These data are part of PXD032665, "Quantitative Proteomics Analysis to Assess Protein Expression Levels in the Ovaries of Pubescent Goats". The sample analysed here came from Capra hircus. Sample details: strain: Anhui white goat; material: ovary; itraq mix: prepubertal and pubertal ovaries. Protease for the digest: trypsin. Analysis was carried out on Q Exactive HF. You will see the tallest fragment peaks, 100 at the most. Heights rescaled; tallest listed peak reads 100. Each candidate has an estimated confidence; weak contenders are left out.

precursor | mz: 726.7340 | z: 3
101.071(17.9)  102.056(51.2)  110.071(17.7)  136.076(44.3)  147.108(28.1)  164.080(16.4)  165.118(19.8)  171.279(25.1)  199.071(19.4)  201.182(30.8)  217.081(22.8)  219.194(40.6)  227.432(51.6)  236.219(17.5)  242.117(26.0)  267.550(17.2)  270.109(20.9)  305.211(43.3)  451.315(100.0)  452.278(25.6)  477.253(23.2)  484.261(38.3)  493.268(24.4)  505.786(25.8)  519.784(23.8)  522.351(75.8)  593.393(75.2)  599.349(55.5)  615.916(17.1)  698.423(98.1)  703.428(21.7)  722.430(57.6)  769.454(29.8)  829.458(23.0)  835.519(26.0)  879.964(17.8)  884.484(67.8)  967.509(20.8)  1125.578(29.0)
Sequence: [iTRAQ8plex]-FFVADTASEALEAAK[iTRAQ8plex] (secure)
Modifications: an iTRAQ 8-plex tag on the N-terminus and an iTRAQ 8-plex tag on K15
Elemental formula: C85[13C]14H156N22[15N]2O30
Theoretical neutral mass: 2177.1830 Da
Precursor error: -1.3 ppm
Matched intensity: 58%
Bond coverage: 10 of 14
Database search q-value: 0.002
Explained peaks: y1 (451.315), y2 (522.351), y3 (593.393), y4 (722.430), y5 (835.519), b1 (452.278), b2 (599.349), b3 (698.423), b4 (769.454), b5 (884.484), b6-H2O (967.509), b8-H2O (1125.578), internal DT-H2O (199.071), internal DT (217.081), imm(E) (102.056), whole tag (305.211)